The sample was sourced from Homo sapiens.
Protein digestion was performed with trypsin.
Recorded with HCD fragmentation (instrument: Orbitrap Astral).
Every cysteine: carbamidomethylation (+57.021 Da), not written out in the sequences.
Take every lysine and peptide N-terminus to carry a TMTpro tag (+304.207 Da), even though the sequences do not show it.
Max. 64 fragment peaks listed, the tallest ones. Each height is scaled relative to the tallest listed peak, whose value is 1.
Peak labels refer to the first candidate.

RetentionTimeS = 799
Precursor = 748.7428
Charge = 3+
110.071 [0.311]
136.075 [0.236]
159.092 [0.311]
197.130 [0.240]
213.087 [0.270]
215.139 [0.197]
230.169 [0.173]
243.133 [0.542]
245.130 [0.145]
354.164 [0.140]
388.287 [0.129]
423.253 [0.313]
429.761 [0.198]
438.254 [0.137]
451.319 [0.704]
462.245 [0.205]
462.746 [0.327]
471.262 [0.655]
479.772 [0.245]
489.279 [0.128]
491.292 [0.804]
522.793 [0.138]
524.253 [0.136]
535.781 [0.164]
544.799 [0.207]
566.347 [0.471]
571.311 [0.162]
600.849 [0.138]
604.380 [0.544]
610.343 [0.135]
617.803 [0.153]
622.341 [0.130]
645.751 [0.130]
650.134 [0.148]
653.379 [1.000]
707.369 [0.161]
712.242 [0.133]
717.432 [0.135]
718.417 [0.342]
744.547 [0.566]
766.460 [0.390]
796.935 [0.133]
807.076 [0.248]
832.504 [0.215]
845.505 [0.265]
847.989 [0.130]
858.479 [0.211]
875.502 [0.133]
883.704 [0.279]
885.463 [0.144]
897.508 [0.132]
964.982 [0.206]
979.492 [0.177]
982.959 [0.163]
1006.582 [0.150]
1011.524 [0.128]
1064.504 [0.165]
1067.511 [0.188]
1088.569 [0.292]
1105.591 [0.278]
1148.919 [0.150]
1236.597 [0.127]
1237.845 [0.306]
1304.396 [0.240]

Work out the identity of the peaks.
451.319	y1 +K
566.347	y2 +D
653.379	y3 +S
766.460	y4 +L
897.508	y5 +M
491.292	b1 +W
604.380	b2 +L
718.417	b3 +N
875.502	b4 +R[Deamidated]
438.254	b4^2+
1105.591	b6 +TE
858.479	b4-17
479.772	b5-18^2+
1088.569	b6-17
159.092	W immonium

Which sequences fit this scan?
1) WLNR[Deamidated]TELEMLSDK - 0.90